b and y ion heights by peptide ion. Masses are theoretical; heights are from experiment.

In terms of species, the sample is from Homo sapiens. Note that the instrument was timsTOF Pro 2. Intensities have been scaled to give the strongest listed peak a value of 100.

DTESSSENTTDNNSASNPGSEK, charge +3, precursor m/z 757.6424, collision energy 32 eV
(433.157,84.52) <b4>
(517.262,82.86) <y5>
(520.189,31.49) <b5>
(631.305,60.21) <y6>
(718.337,76.81) <y7>
(736.263,47.51) <b7>
(789.374,82.86) <y8>
(850.306,100.00) <b8>
(876.406,34.81) <y9>
(919.885,64.11) <y18 2+>
(951.354,44.75) <b9>
(990.449,89.50) <y10>
(1219.519,32.59) <y12>

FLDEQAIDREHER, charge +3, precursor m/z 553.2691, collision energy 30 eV
(363.686,52.54) <y5 2+>
(376.187,24.67) <b3>
(513.260,39.67) <y8 2+>
(570.263,35.13) <y4>
(577.289,36.45) <y9 2+>
(641.810,41.28) <y10 2+>
(699.324,100.00) <y11 2+>
(726.364,49.34) <y5>
(755.866,28.69) <y12 2+>

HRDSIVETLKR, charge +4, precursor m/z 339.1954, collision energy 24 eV
(303.214,49.07) <y2>
(354.693,54.59) <b6 2+>
(416.298,27.83) <y3>
(496.226,43.21) <b4>
(517.346,67.38) <y4>
(609.310,100.00) <b5>
(646.388,53.86) <y5>
(708.379,42.85) <b6>
(745.457,46.88) <y6>

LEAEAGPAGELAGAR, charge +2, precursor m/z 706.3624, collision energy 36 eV
(243.134,47.19) <b2>
(314.171,46.90) <b3>
(443.214,56.35) <b4>
(487.299,36.87) <y5>
(514.251,68.46) <b5>
(571.272,8.85) <b6>
(616.341,47.78) <y6>
(673.363,40.99) <y7>
(739.362,30.08) <b8>
(744.400,21.83) <y8>
(796.384,32.74) <b9>
(841.453,55.76) <y9>
(898.474,100.00) <y10>
(969.511,16.81) <y11>
(1038.510,24.19) <b11>
(1098.554,28.61) <y12>
(1169.591,14.16) <y13>